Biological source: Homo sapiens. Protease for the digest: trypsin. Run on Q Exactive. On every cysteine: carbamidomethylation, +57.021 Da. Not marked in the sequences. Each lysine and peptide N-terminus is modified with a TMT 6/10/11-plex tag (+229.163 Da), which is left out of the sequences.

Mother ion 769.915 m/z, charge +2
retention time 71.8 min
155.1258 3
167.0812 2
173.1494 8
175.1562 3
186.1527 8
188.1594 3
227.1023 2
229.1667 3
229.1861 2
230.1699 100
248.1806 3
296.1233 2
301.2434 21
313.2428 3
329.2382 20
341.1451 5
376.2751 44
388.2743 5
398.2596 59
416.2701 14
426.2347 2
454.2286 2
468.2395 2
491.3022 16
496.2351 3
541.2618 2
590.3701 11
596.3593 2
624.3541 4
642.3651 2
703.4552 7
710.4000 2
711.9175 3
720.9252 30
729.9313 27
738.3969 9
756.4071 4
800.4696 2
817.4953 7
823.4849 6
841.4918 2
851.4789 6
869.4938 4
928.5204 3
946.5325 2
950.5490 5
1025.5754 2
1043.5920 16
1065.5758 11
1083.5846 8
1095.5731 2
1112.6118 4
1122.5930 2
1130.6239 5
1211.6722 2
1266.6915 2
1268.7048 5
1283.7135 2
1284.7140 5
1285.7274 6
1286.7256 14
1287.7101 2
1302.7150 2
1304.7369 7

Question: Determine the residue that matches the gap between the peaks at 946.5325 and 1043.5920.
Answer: The gap equals 97.0595 and corresponds to proline (P), which has a residue mass of 97.0528.

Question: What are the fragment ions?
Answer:
* 376.2751 = y1 +K
* 491.3022 = y2 +D
* 590.3701 = y3 +V
* 703.4552 = y4 +L
* 817.4953 = y5 +N
* 946.5325 = y6 +E
* 1043.5920 = y7 +P
* 329.2382 = b1 +V
* 496.2351 = b2 +S(ph)
* 800.4696 = y5-NH3
* 928.5204 = y6-H2O
* 1025.5754 = y7-H2O
* 1112.6118 = y8-H3PO4
* 398.2596 = b2-H3PO4
* 624.3541 = b4-H3PO4
* 738.3969 = b5-H3PO4
* 851.4789 = b6-H3PO4
* 950.5490 = b7-H3PO4
* 1065.5758 = b8-H3PO4
* 301.2434 = a1
* 468.2395 = a2
* 720.9252 = precursor-H3PO4 2+
* 227.1023 = int(PE)
* 341.1451 = int(PEN)
* 454.2286 = int(PENL)
* 230.1699 = cleaved tag

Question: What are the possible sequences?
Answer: VS(ph)PENLVDK, confident

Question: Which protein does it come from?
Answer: Nuclear receptor corepressor 1 (NCOR1, O75376), residues 2119 to 2127.

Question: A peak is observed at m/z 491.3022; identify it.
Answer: m/z 491.3022 is identified as y2, representing the last 2 residues (DK), charge 1+.

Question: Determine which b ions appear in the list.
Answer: b1 and b2.